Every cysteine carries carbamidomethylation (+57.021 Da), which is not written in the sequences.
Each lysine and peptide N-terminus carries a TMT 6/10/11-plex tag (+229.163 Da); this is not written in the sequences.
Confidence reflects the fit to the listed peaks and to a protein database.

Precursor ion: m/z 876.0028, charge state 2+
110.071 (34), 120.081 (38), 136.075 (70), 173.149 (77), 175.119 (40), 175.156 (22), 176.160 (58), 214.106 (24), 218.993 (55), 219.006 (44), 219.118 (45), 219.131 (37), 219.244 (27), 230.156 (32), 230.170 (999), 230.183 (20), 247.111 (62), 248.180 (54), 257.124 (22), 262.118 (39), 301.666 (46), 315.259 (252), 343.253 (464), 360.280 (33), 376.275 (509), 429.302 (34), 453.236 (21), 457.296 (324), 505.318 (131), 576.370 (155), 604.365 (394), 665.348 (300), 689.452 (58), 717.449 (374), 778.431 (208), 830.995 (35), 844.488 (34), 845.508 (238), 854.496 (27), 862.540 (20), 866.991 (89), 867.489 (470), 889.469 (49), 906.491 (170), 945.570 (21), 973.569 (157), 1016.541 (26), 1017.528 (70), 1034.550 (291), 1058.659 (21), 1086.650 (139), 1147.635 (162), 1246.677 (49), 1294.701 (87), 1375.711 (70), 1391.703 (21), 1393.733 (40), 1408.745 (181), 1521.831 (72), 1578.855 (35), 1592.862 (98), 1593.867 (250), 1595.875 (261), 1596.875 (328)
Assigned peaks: y1 +K at 376.275, y2 +E at 505.318, y3 +C at 665.348, y4 +L at 778.431, y5 +Q at 906.491, y6 +Q at 1034.550, y7 +I at 1147.635, y8 +F at 1294.701, y9 +N at 1408.745, b1 +L at 343.253, b2 +N at 457.296, b3 +F at 604.365, b4 +I at 717.449, b5 +Q at 845.508, b6 +Q at 973.569, b7 +L at 1086.650, b8 +C at 1246.677, b9 +E at 1375.711, y5-17 at 889.469, y6-18 at 1016.541, y6-17 at 1017.528, a1 at 315.259, a2 at 429.302, a3 at 576.370, a4 at 689.452, a6 at 945.570, a7 at 1058.659, prec-18^2 at 866.991, prec-17^2 at 867.489, internal-QQ at 257.124, internal-NF at 262.118, imm. F at 120.081, tag ion at 230.170
Top hit: LNFIQQLCEK (very high)
Elemental formula: C73[13C]8H133N17[15N]2O21S; Mass error: +3.3 ppm; Share of listed intensity explained: 77%; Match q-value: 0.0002

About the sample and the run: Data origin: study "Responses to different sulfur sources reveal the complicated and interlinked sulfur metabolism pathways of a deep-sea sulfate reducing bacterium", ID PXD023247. The specimen is from Oceanidesulfovibrio marinus. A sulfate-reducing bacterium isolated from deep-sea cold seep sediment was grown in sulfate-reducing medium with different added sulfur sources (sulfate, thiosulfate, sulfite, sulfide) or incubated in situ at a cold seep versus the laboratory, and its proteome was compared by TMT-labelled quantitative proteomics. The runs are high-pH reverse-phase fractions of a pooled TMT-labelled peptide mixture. Recorded for this sample: run type: fraction series; strain: CS1; material: cells. Protein cleavage by trypsin. Fragmentation was carried out by HCD, with Q Exactive Plus as the instrument.